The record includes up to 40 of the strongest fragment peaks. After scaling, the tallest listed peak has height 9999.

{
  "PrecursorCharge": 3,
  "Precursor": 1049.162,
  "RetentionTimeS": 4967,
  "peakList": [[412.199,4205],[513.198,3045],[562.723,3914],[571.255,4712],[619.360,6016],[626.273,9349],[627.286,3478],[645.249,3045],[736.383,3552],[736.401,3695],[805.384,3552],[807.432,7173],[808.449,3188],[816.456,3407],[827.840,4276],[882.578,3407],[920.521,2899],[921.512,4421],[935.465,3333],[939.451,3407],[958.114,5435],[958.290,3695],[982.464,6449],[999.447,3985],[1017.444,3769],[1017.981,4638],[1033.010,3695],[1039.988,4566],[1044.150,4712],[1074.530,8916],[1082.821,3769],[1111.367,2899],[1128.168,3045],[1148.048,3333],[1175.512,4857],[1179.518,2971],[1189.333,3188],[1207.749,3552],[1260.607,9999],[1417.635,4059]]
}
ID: SYDFLPEFLASTQEM(ox)YSAELASVDFLR (prob. 0.60)
Measured neutral mass: 3144.464 Da
Identified fragments: b4 = 513.198, y6 = 736.401, y7 = 807.432, y8 = 920.521, b8 = 999.447, y22(2+) = 1260.607

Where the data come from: Sample origin: Bos taurus. Conditions of this sample: material: feces; setting: rewilded free-ranging herd, forest and coastal foraging; extract: microbial cell protein, in-gel tryptic digest. Digestion protease: trypsin. Mass spectrometer used: timsTOF Pro.